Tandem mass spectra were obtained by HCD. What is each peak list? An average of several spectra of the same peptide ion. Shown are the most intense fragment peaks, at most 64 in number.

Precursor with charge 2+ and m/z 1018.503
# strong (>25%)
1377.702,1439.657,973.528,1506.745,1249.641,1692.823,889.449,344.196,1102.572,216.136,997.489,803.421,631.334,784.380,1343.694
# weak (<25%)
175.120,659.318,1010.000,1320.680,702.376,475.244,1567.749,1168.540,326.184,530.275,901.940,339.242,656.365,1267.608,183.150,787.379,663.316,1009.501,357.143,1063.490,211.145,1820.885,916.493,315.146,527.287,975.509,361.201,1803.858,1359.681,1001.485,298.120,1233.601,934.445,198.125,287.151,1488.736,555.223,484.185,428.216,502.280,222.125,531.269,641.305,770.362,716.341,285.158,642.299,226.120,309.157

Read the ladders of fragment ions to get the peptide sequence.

Charge 2+ and m/z 1018.503 put the neutral mass of the precursor at 2034.991 Da.

y ladder from the C-terminus, baseline water + proton = 19.018:
y1 175.120: +156.102 = R
y2 361.201: +186.081 = W
y3 475.244: +114.043 = N
y? 631.334: +156.090 = a gap that fits R, or G + V (order open)
y? 702.376: +71.042 = A
y? 803.421: +101.045 = T
y? 973.528: +170.107 = a gap that fits A + V, or G + L/I (order open)
y? 1102.572: +129.044 = E
y? 1249.641: +147.069 = F
y? 1320.680: +71.039 = A
y? 1377.702: +57.022 = G
y? 1506.745: +129.043 = E
y? 1692.823: +186.078 = W
y? 1820.885: +128.062 = Q
Last y ion to whole peptide (MH+): 215.11 = a gap that fits K + S (order open)

b ions read from the N-terminal end; the starting point is a proton (1.007):
b2 216.136: +215.129 = a gap that fits K + S (order open)
b3 344.196: +128.060 = Q
b4 530.275: +186.079 = W
b5 659.318: +129.043 = E
b6 716.341: +57.023 = G
b7 787.379: +71.038 = A
b8 934.445: +147.066 = F
b9 1063.490: +129.045 = E
b11 1233.601: +170.111 = a gap that fits A + V, or G + L/I (order open)

Reading, N- to C-terminus: (215.129 Da)QWEGAFE(170.111 Da)TA(156.090 Da)NWR (unresolved stretches are given as masses).

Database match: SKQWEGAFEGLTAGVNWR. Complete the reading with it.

215.129: SK, 215.127 by calculation
170.111: GL, 170.106 by calculation
156.090: GV, 156.090 by calculation
Calculated mass 2034.991 Da; observed 2034.991 Da.

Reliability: almost certain, 99%
Fragment annotation: 1377.702 y13, 973.528 y9, 1506.745 y14, 1249.641 y11, 1692.823 y15, 344.196 b3, 1102.572 y10, 216.136 b2, 803.421 y7, 631.334 y5, 175.120 y1, 659.318 b5, 1010.000 precursor-NH3^2+, 1320.680 y12, 702.376 y6, 475.244 y3, 326.184 b3-H2O, 530.275 b4, 901.940 y16-H2O^2+, 787.379 b7, 1009.501 precursor-H2O^2+, 1063.490 b9, 1820.885 y16, 315.146 int QW, 361.201 y2, 1803.858 y16-NH3, 1359.681 y13-H2O, 1233.601 b11, 934.445 b8, 198.125 b2-H2O, 287.151 int QW-CO, 1488.736 y14-H2O, 502.280 a4, 531.269 b4 isotope, 641.305 b5-H2O, 716.341 b6, 642.299 b5-NH3